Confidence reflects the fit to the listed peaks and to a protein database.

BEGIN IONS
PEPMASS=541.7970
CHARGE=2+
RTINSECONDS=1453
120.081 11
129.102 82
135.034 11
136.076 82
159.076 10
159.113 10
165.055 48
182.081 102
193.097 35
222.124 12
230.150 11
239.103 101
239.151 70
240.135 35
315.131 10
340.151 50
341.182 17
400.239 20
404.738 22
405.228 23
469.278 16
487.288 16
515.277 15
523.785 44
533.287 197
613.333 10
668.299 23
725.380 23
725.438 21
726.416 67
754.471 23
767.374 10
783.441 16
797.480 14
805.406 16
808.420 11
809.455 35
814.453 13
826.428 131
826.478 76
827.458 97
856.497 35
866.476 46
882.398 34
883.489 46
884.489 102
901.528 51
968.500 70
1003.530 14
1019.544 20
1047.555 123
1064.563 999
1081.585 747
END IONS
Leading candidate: QKTKSGLTGY [0.99]
Modified residues: none; Error: +2.5 ppm; Matched intensity: 33%; Bonds covered: 5 of 9; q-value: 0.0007; Protein: Signal recognition particle subunit SRP68 (SRP68, Q9UHB9); Protein's organism: Homo sapiens; Precursor neutral mass: 1081.579 Da; Residues the ladder does not order: Q1-K2, K4-L7
Annotation: Y immonium (136.08); y(1) (182.08); y(2) (239.10); b(2)-H2O (239.15); b(2)-NH3 (240.14); y(3) (340.15); b(3)-NH3 (341.18); b(4)-NH3 (469.28); prec-NH3^2 (533.29); b(6)-NH3 (613.33); y(7) (725.38); b(7)-H2O (725.44); b(7)-NH3 (726.42); y(8)-H2O (808.42); y(8) (826.43); b(8)-H2O (826.48); b(8)-NH3 (827.46); b(9)-H2O (883.49); b(9)-NH3 (884.49); b(9) (901.53)

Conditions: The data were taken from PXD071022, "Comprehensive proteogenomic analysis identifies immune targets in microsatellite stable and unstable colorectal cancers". The sample comes from Homo sapiens. Frozen tumour tissue was homogenised and lysed in CHAPS. MHC I complexes were immunoprecipitated with W6/32, eluted with acid and peptides desalted on C18 stage tips. Runs used a nanoLC Aurora 25 cm C18 column with a 106 min gradient on an Orbitrap Ascend in DDA mode. Recorded for this sample: material: primary tumor tissue (colon); clinical group: colorectal adenocarcinoma; extract: HLA class I peptides (W6/32 immunoprecipitation). The peptides were analyzed without enzymatic digestion. What were the spectra measured on? Orbitrap Ascend.